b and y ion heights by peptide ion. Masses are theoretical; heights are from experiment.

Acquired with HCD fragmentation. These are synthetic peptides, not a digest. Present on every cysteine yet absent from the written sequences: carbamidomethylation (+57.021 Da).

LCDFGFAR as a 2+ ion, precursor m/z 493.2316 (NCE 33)
<peaks>
175.119 : 28.4 y1;
246.156 : 6.7 y2;
274.122 : 10.6 b2;
389.149 : 15.3 b3;
393.224 : 6.0 y3;
436.690 : 3.4 y7^2;
450.246 : 35.6 y4;
597.314 : 81.2 y5;
712.341 : 100.0 y6;
872.372 : 63.0 y7
</peaks>

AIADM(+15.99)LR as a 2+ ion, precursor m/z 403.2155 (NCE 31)
<peaks>
175.119 : 18.7 y1;
185.128 : 28.9 b2;
256.166 : 3.8 b3;
288.203 : 5.2 y2;
367.697 : 2.1 y6^2;
371.193 : 2.6 b4;
435.238 : 8.8 y3;
518.228 : 0.2 b5;
550.265 : 19.0 y4;
621.302 : 100.0 y5;
631.312 : 0.3 b6;
734.387 : 5.1 y6
</peaks>

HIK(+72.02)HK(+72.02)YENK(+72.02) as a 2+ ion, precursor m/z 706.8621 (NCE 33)
<peaks>
110.071 : 100.0 imm. H;
219.134 : 88.1 y1;
251.150 : 37.6 b2;
333.177 : 73.0 y2;
394.724 : 82.7 b5^2;
451.266 : 33.2 b3;
462.219 : 13.0 y3;
476.256 : 48.8 b6^2;
540.777 : 53.3 b7^2;
588.325 : 58.3 b4;
597.799 : 42.7 b8^2;
788.441 : 81.0 b5;
951.505 : 44.5 b6;
962.458 : 13.7 y6;
1080.547 : 41.2 b7;
1162.574 : 22.6 y7;
1194.590 : 44.6 b8
</peaks>

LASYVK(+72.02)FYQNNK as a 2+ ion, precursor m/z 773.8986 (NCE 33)
<peaks>
147.113 : 17.0 y1;
185.128 : 49.4 b2;
261.156 : 14.4 y2;
272.160 : 38.6 b3;
375.199 : 37.7 y3;
435.224 : 6.2 b4;
503.257 : 25.9 y4;
534.292 : 4.1 b5;
666.321 : 58.6 y5;
813.389 : 90.2 y6;
1013.505 : 100.0 y7;
1112.573 : 51.2 y8;
1275.637 : 13.3 y9;
1362.669 : 16.9 y10;
1433.706 : 4.4 y11
</peaks>

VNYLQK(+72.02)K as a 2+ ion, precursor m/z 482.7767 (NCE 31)
<peaks>
147.113 : 24.0 y1;
214.119 : 100.0 b2;
294.689 : 1.0 y4^2;
347.229 : 62.8 y2;
377.182 : 20.7 b3;
475.287 : 44.2 y3;
490.266 : 3.0 b4;
588.372 : 57.3 y4;
618.325 : 1.2 b5;
751.435 : 75.2 y5;
818.441 : 0.3 b6;
865.478 : 57.3 y6
</peaks>

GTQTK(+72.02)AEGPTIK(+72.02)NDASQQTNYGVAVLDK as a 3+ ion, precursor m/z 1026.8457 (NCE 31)
<peaks>
147.113 : 54.3 y1;
262.140 : 43.2 y2;
273.168 : 2.2 y5^2;
287.135 : 9.9 b3;
375.224 : 76.8 y3;
474.292 : 28.7 y4;
540.290 : 13.8 y10^2;
545.329 : 100.0 y5;
644.398 : 4.4 y6;
659.336 : 64.7 b6;
701.419 : 60.2 y7;
788.378 : 16.1 b7;
804.897 : 6.8 y15^2;
845.400 : 16.7 b8;
864.483 : 23.6 y8;
961.976 : 26.8 y17^2;
978.525 : 64.1 y9;
1018.518 : 6.8 y18^2;
1043.500 : 20.4 b10;
1051.006 : 13.9 b19^2;
1079.573 : 36.5 y10;
1156.584 : 28.3 b11;
1207.632 : 27.2 y11;
1267.604 : 1.6 b23^2;
1303.122 : 9.6 b24^2;
1335.690 : 12.0 y12;
1356.701 : 5.9 b12;
1396.701 : 22.3 y25^2;
1422.722 : 30.7 y13;
1493.759 : 3.1 y14;
1722.829 : 8.5 y16;
1922.945 : 4.0 y17
</peaks>

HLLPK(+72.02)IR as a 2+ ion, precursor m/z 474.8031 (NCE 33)
<peaks>
175.119 : 51.3 y1;
251.150 : 62.7 b2;
288.203 : 27.1 y2;
293.190 : 2.1 y4^2;
364.234 : 7.8 b3;
488.319 : 1.6 y3;
585.372 : 75.9 y4;
661.403 : 2.0 b5;
698.456 : 100.0 y5;
811.540 : 58.4 y6
</peaks>

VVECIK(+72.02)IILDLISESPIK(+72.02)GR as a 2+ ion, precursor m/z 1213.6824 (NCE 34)
<peaks>
175.119 : 100.0 y1;
232.140 : 23.8 y2;
328.187 : 41.3 b3;
642.393 : 37.1 y5;
729.425 : 63.7 y6;
945.500 : 63.6 y8;
1058.584 : 50.9 y9;
1286.695 : 57.1 y11;
1399.779 : 50.8 y12;
1512.863 : 53.7 y13;
1625.947 : 27.6 y14
</peaks>

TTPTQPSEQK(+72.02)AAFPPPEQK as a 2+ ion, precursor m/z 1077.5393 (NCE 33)
<peaks>
147.113 : 7.3 y1;
501.267 : 7.9 y4;
598.320 : 22.9 y5;
695.372 : 100.0 y6;
842.441 : 9.6 y7;
1625.817 : 14.5 y14
</peaks>

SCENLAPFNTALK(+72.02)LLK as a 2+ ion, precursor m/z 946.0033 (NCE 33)
<peaks>
147.113 : 3.8 y1;
260.197 : 3.7 y2;
373.281 : 4.6 y3;
573.397 : 16.0 y4;
608.869 : 2.1 y10^2;
686.481 : 9.1 y5;
757.518 : 4.5 y6;
759.867 : 0.8 b13^2;
822.472 : 0.9 y14^2;
858.566 : 5.7 y7;
872.951 : 16.0 b15^2;
972.609 : 7.4 y8;
1119.677 : 4.3 y9;
1216.730 : 100.0 y10;
1287.767 : 35.1 y11;
1400.851 : 4.7 y12;
1514.894 : 3.0 y13;
1631.810 : 0.6 b14;
1643.937 : 1.3 y14
</peaks>

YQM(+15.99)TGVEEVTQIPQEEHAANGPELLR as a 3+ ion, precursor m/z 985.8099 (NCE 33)
<peaks>
175.119 : 14.5 y1;
288.203 : 3.7 y2;
292.129 : 39.2 b2;
401.287 : 6.9 y3;
439.165 : 10.9 b3;
539.294 : 4.0 y10^2;
540.212 : 4.1 b4;
597.234 : 2.6 b5;
627.382 : 4.5 y5;
684.404 : 12.6 y6;
696.302 : 3.6 b6;
780.892 : 69.0 y14^2;
798.447 : 13.8 y7;
825.345 : 2.4 b7;
837.434 : 10.4 y15^2;
869.484 : 20.3 y8;
901.463 : 1.4 y16^2;
940.521 : 22.9 y9;
951.987 : 9.8 y17^2;
954.387 : 2.9 b8;
1001.521 : 7.8 y18^2;
1053.456 : 1.8 b9;
1066.043 : 3.5 y19^2;
1077.580 : 20.9 y10;
1130.564 : 5.9 y20^2;
1206.623 : 12.5 y11;
1208.609 : 5.6 y22^2;
1259.133 : 2.1 y23^2;
1335.665 : 7.3 y12;
1463.724 : 4.0 y13;
1560.776 : 100.0 y14;
1673.861 : 6.1 y15;
1801.919 : 2.0 y16;
1902.967 : 2.7 y17
</peaks>

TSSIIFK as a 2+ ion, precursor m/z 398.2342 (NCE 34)
<peaks>
147.113 : 68.9 y1;
189.087 : 15.7 b2;
294.181 : 100.0 y2;
389.203 : 14.6 b4;
407.265 : 38.2 y3;
520.349 : 7.9 y4;
607.381 : 17.7 y5;
694.413 : 11.7 y6
</peaks>

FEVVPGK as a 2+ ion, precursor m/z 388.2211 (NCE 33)
<peaks>
147.113 : 17.4 y1;
204.134 : 19.5 y2;
277.118 : 17.5 b2;
301.187 : 100.0 y3;
376.187 : 1.8 b3;
400.255 : 6.9 y4;
499.324 : 2.8 y5;
628.366 : 1.8 y6
</peaks>

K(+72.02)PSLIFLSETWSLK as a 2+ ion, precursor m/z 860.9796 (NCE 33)
<peaks>
147.113 : 100.0 y1;
260.197 : 34.9 y2;
298.176 : 60.7 b2;
347.229 : 75.6 y3;
385.208 : 12.5 b3;
498.292 : 20.5 b4;
533.308 : 57.6 y4;
611.376 : 34.1 b5;
1374.730 : 21.8 b11
</peaks>